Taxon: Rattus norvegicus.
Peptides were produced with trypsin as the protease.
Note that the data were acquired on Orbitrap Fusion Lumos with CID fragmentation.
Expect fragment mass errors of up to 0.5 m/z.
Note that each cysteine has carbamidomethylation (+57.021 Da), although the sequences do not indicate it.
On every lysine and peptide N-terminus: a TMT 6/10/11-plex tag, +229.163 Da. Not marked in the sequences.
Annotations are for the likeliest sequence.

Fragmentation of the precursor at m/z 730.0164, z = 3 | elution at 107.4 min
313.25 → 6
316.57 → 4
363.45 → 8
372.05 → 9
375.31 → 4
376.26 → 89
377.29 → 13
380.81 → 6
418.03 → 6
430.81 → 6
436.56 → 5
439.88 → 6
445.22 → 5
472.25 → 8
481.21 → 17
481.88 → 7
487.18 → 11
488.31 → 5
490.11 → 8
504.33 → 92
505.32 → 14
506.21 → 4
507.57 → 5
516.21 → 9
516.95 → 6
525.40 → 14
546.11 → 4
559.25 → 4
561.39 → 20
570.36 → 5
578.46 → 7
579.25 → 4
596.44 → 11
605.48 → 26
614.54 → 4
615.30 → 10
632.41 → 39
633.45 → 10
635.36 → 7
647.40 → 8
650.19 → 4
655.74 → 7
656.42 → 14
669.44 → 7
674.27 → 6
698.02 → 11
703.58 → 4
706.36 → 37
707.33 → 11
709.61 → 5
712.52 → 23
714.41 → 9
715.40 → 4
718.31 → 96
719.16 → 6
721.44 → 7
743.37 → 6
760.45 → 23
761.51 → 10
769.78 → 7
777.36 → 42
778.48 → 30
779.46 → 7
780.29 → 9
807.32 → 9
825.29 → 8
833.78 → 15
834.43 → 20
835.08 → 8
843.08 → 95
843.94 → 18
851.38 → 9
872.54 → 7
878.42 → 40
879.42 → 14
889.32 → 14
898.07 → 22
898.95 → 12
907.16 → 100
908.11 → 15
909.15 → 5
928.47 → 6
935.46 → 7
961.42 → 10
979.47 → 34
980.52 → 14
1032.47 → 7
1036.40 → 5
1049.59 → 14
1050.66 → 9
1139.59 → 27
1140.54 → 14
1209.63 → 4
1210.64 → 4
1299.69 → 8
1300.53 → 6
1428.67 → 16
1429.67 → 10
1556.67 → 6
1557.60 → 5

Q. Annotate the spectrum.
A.
376.26,y1 +K
504.33,y2 +Q
632.41,y3 +Q
760.45,y4 +Q
380.81,y4++
445.22,y5++ +E
1049.59,y6 +C
525.40,y6++
1209.63,y7 +C
605.48,y7++
655.74,y8++ +T
635.36,b3 +FEE
878.42,b6 +AAT
979.47,b7 +T
490.11,b7++
1139.59,b8 +C
570.36,b8++
1299.69,b9 +C
1428.67,b10 +E
1556.67,b11 +Q
843.08,b12++ +Q
907.16,b13++ +Q
615.30,y3-NH3
743.37,y4-NH3
872.54,y5-NH3
1032.47,y6-NH3
596.44,y7-H2O++
481.21,b7-H2O++
561.39,b8-H2O++
769.78,b11-H2O++
706.36,b4 or y9++
777.36,b5 or y11++
898.07,b13-H2O++ or y13-NH3++
505.32,y2 iso1
633.45,y3 iso1
761.51,y4 iso1
879.42,b6 iso1
980.52,b7 iso1
1050.66,y6 iso1
1140.54,b8 iso1
1300.53,b9 iso1
1429.67,b10 iso1
1557.60,b11 iso1

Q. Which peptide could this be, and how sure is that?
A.
1) FEEAATTCCEQQQK 99%